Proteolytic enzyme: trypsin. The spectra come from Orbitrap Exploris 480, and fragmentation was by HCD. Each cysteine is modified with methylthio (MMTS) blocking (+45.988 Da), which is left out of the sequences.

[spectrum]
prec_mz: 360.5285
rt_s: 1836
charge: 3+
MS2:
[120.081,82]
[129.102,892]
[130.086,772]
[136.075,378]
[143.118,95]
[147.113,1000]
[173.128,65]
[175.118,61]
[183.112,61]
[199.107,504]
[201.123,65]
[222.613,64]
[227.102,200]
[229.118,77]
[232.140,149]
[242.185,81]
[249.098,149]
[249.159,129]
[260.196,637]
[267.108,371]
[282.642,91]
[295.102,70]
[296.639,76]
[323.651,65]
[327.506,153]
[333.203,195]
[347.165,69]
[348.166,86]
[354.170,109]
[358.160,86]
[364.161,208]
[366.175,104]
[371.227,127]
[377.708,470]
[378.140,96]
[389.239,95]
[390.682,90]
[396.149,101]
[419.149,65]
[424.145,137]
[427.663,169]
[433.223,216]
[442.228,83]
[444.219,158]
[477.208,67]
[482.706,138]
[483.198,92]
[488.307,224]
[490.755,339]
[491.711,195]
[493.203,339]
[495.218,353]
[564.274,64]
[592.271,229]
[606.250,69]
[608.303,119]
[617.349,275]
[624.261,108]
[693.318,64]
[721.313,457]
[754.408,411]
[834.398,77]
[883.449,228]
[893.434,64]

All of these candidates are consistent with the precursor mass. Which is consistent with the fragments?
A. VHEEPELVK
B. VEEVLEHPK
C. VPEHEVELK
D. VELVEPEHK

(C)
b and y ions matched to peaks: 9 for A, 4 for B, 12 for C and 3 for D.

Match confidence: very strong, 99%
Assigned peaks: 129.102 is y1-18; 130.086 is y1-17; 147.113 is y1; 199.107 is int PE-28; 201.123 is int EV-28; 227.102 is int PE; 229.118 is int EV; 242.185 is y2-18; 249.098 is int EH-18; 260.196 is y2; 267.108 is int EH; 296.639 is b5^2; 327.506 is y8^3; 348.166 is int HEV-18; 358.160 is int EVE; 364.161 is int PEH; 366.175 is int HEV; 371.227 is y3-18; 377.708 is y6^2; 378.140 is int EHE-18; 389.239 is y3; 396.149 is int EHE; 433.223 is y7-18^2; 442.228 is y7^2; 488.307 is y4; 490.755 is y8^2; 493.203 is int PEHE; 495.218 is int EHEV; 564.274 is a5; 592.271 is b5; 617.349 is y5; 721.313 is int PEHEVE; 754.408 is y6; 883.449 is y7